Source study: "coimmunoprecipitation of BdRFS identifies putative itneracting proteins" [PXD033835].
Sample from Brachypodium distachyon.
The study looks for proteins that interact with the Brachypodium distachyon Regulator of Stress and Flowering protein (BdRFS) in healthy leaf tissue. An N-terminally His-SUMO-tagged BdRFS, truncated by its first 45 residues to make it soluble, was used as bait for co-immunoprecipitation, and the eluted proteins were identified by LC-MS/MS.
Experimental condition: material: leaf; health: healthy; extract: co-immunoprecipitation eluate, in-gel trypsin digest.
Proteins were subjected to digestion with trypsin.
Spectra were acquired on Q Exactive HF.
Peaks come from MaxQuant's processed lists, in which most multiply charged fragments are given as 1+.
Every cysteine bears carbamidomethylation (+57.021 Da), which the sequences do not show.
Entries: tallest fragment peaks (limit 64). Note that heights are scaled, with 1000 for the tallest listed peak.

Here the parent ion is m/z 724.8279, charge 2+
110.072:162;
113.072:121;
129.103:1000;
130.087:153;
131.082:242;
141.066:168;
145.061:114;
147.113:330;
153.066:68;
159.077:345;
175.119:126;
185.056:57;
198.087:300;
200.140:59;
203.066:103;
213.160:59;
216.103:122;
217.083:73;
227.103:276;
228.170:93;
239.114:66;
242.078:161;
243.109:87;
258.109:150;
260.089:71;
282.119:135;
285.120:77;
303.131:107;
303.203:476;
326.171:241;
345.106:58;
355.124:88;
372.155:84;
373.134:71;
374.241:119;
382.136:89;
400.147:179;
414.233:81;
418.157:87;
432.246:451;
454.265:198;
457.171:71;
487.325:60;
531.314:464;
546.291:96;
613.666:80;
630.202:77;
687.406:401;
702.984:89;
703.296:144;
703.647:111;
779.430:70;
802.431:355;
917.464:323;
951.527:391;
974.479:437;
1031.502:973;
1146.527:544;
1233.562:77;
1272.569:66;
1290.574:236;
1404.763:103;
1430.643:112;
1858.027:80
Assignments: y1 = 147.113 | y3 = 303.203 | y4 = 432.246 | y5 = 531.314 | y7 = 687.406 | y8 = 802.431 | y9 = 917.464 | y10 = 974.479 | y11 = 1031.502 | y12 = 1146.527 | y13 = 1233.562 | y14 = 1290.574 | b2 = 159.077 | b4 = 303.131 | b5 = 418.157 | y1-H2O = 129.103 | y1-NH3 = 130.087 | y2-H2O = 228.170 | y4-H2O = 414.233 | y14-H2O = 1272.569 | b2-H2O = 141.066 | b3-H2O = 198.087 | b4-H2O = 285.120 | b5-H2O = 400.147 | b6-H2O = 457.171 | a2 = 131.082 | internal GS = 145.061 | internal SD-H2O = 185.056 | internal SD = 203.066 | internal GSD-H2O = 242.078 | internal GSD = 260.089 | internal DGGD = 345.106
Candidate: GTGSDGGDDGVVEGVK
Match confidence: 99%
Cleavages seen: 12 of 15 | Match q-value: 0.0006 | Protein: Uncharacterized protein (LOC100827723, I1IQE0) | Protein positions: 107-122 | Taxon: Brachypodium distachyon | Measured neutral mass: 1447.641 Da | Specificity: one end was not made by the enzyme